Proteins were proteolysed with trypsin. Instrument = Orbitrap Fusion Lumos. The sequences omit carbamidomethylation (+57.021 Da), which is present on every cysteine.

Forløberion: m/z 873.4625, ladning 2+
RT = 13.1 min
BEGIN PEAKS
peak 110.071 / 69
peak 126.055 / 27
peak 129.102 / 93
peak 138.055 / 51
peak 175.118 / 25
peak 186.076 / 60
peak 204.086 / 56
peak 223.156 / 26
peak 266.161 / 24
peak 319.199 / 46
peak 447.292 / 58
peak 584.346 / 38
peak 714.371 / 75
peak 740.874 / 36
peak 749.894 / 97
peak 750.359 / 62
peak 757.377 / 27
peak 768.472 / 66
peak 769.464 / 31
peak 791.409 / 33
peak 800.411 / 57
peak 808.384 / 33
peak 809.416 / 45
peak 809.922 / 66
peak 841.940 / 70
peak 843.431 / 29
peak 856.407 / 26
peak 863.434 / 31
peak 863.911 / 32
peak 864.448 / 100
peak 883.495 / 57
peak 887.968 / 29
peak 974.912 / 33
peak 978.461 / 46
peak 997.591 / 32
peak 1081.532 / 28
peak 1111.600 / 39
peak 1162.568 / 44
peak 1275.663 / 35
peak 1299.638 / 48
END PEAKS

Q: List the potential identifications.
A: KSQQYDLN(+0.98)ALHKATK
Est. probability: 0.99

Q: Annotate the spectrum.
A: 110.071 -> Imm-H, 129.102 -> y1-H2O, 266.161 -> internal HK, 319.199 -> y3, 447.292 -> y4, 584.346 -> y5, 714.371 -> b12 2+, 740.874 -> b13-H2O 2+, 749.894 -> b13 2+, 757.377 -> y13-NH3 2+, 768.472 -> y7, 791.409 -> b14-H2O 2+, 800.411 -> b14 2+, 809.416 -> y14 2+, 809.922 -> y14 2+ isotope, 863.434 -> b7, 864.448 -> precursor-H2O 2+, 883.495 -> y8, 978.461 -> b8, 1111.600 -> y10, 1162.568 -> b10, 1299.638 -> b11

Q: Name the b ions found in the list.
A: b7, b8, b10, b11, b12, b13 and b14.

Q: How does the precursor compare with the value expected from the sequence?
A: Referenced to the computed m/z of 873.4627, the error is -0.2 ppm.

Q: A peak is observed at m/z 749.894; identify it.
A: mz=749.894; ion=b13 2+; description=the first 13 residues (KSQQYDLNALHKA), charge 2+

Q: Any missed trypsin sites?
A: 2 altogether: after K1 and K12.